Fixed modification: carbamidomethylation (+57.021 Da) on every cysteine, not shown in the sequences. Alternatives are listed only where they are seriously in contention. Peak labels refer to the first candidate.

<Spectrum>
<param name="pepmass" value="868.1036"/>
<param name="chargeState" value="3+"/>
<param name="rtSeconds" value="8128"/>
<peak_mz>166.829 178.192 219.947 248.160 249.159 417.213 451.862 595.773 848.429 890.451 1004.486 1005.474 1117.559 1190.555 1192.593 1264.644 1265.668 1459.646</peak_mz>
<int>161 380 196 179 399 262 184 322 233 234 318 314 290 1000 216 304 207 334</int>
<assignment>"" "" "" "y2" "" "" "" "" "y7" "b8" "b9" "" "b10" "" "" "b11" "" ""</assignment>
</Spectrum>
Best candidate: [-17.0265]-QIDSVNHINLFFTELKEEDVTK (90%)
Mods: cyclisation to pyroglutamate on the N-terminus
Theoretical neutral mass: 2601.2962 Da
Matched intensity: 28%
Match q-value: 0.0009
Protein match: Elongator complex protein 1 (ELP1, O95163)
Observed mass: 2601.289 Da
Order not shown by the fragments: Q1-I8, F12-L15, K16-V20, T21-K22

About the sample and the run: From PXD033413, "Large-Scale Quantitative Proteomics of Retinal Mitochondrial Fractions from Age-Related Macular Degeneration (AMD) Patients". Sampled organism(s): Homo sapiens. Protein cleavage by trypsin. Recorded on Orbitrap Fusion Lumos.